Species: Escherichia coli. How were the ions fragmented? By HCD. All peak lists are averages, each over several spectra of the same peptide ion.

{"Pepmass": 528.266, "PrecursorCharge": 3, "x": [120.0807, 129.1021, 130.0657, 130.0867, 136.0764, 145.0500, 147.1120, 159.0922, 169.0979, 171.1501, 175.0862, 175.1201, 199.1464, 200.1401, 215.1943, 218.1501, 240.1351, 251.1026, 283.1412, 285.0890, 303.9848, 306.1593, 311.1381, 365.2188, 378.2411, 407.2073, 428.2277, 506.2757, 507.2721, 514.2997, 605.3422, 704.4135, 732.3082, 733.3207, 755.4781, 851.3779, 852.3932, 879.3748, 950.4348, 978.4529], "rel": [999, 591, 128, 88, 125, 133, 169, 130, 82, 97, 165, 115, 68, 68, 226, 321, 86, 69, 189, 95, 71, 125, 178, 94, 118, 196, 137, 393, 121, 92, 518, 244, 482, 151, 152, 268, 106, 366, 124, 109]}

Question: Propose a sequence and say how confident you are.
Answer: RGVDC[+57.0215]SGFVVVTMR
Estimated confidence: 99%

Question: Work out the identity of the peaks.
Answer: 120.0807: Imm-F, 605.3422: y(5), 732.3082: b(7), 506.2757: y(4), 879.3748: b(8), 851.3779: a(8), 704.4135: y(6), 407.2073: y(3), 733.3207: b(7) 13C, 428.2277: b(4), 306.1593: y(2), 507.2721: y(4) 13C, 175.1201: y(1), 978.4529: b(9), 852.3932: a(8) 13C, 171.1501: int(VV-CO), 199.1464: int(VV)

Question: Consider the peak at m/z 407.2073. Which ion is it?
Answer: mz=407.2073; ion=y(3); description=the last 3 residues (TMR), charge 1+

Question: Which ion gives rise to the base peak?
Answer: The signal at m/z 120.0807 corresponds to Imm-F, namely the immonium ion of phenylalanine.

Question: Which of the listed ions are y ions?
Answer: y1, y2, y3, y4, y5 and y6.

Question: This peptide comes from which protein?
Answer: Probable endopeptidase NlpC (nlpC, P23898), residues 58 to 71.